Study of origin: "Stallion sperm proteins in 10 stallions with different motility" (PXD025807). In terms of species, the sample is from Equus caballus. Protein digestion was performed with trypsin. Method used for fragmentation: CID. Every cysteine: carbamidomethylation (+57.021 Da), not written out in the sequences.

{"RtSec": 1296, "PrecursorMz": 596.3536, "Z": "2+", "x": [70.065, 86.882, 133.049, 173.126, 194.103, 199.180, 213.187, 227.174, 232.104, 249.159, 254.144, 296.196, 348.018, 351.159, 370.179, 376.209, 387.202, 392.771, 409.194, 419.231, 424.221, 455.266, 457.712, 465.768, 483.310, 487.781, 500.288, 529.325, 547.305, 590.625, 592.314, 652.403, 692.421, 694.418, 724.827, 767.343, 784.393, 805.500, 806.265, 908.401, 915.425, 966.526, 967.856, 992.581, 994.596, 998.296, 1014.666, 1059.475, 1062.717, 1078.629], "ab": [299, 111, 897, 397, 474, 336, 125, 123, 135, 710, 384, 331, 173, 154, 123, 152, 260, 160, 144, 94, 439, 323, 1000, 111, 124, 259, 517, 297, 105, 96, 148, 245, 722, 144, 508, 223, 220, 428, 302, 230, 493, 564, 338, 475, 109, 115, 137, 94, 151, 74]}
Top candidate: LLCIPIHGIR (very likely, 90%)
Elemental formula: C54H94N16O12S
Calculated monoisotopic mass: 1190.6958 Da
Precursor error: -2.6 ppm
Protein: Inositol-1-monophosphatase (IMPA1, F6T4X6)
Location: 212-221
Organism: Equus caballus
Neutral mass: 1190.693 Da
Stretches of unproven order: P5-R10
Explained peaks:
692.421: y6
805.500: y7
1078.629: y9
227.174: b2
387.202: b3
500.288: b4
199.180: a2
70.065: P immonium